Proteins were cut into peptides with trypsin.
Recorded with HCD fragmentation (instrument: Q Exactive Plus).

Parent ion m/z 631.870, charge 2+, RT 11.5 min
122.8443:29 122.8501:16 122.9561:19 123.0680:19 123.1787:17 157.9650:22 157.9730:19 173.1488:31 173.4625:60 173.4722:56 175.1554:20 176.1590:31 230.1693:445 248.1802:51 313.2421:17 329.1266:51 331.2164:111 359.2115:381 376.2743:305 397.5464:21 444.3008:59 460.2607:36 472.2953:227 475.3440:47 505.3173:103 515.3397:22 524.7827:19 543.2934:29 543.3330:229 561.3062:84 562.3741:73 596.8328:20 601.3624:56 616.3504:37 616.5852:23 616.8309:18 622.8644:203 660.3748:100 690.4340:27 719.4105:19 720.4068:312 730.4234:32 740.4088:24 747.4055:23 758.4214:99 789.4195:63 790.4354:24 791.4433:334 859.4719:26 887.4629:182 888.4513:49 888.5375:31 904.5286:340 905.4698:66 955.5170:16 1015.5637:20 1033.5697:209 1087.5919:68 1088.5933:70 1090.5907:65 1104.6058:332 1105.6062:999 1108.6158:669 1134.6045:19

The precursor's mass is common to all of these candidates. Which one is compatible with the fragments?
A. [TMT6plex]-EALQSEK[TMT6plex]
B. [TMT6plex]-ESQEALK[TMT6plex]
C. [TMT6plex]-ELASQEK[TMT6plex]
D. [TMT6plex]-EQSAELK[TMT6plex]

Final answer: C, [TMT6plex]-ELASQEK[TMT6plex]. Matched ions (b and y): 8 for A, 4 for B, 10 for C and 4 for D.

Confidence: high, 95%
Fragment assignments:
  230.17 intact tag
  331.22 a(1)
  359.21 b(1)
  376.27 y(1)
  444.30 a(2)
  472.30 b(2)
  505.32 y(2)
  515.34 a(3)
  543.33 b(3)
  616.35 y(3)-NH3
  622.86 precursor-H2O 2+
  720.41 y(4)
  730.42 a(5)
  740.41 b(5)-H2O
  758.42 b(5)
  791.44 y(5)
  859.47 a(6)
  887.46 b(6)
  904.53 y(6)